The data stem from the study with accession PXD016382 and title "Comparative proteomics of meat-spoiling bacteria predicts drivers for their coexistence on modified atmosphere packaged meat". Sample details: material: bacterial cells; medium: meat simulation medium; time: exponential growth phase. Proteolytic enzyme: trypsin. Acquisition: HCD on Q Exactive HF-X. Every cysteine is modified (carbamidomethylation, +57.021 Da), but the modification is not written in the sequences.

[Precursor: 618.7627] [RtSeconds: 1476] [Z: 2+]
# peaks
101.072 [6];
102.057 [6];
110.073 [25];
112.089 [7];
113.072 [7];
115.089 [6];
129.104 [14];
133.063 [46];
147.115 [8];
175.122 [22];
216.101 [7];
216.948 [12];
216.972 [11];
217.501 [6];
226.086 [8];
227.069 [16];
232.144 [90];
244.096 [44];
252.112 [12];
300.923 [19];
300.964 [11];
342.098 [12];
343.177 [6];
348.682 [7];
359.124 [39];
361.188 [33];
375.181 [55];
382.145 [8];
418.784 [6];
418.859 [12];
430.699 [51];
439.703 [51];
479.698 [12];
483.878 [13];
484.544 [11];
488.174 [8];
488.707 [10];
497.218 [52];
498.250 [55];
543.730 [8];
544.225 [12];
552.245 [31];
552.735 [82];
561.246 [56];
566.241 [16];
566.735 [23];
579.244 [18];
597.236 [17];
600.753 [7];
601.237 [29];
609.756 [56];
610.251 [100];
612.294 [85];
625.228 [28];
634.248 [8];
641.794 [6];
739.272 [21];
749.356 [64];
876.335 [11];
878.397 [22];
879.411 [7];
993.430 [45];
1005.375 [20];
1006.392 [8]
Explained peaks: precursor-NH3++ 610.251, y2+ 232.144, y5+ 612.294, y9-NH3++ 552.735, y6+ 749.356, y9++ 561.246, precursor-H2O++ 609.756, y4+ 498.250, y6++ 375.181, y8++ 497.218, y7++ 439.703, y7-H2O++ 430.699, y8+ 993.430, b2+ 244.096, b3+ 359.124, y3+ 361.188, y9-H2O++ 552.245, b5+ 625.228, imm H 110.073, y1+ 175.122, y7+ 878.397, b6+ 739.272, b8+ 1005.375, a5+ 597.236, b2-NH3+ 227.069, b3-NH3+ 342.098, HN internal 252.112, b7+ 876.335, y8-NH3++ 488.707, b2-H2O+ 226.086, b4+ 488.174, a2+ 216.101, imm R-NH3 112.089, imm E 102.057, y3-H2O+ 343.177, imm Q 101.072
Ranking: {"DQDEHNHEGR": "99%"}
Mods: none | Molecular formula: C47H69N19O21 | Calculated monoisotopic mass: 1235.4915 Da | Matched intensity: 78% | Cleavages seen: 9 of 9 | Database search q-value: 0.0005 | Protein match: Apurinic/apyrimidinic endonuclease (xth, A0A1D2LXK3) | Protein positions: 81-90 | Taxon: Brochothrix thermosphacta | Neutral mass: 1235.511 Da | Cleavage: one end was not made by the enzyme | Order not fixed by the main ion series: none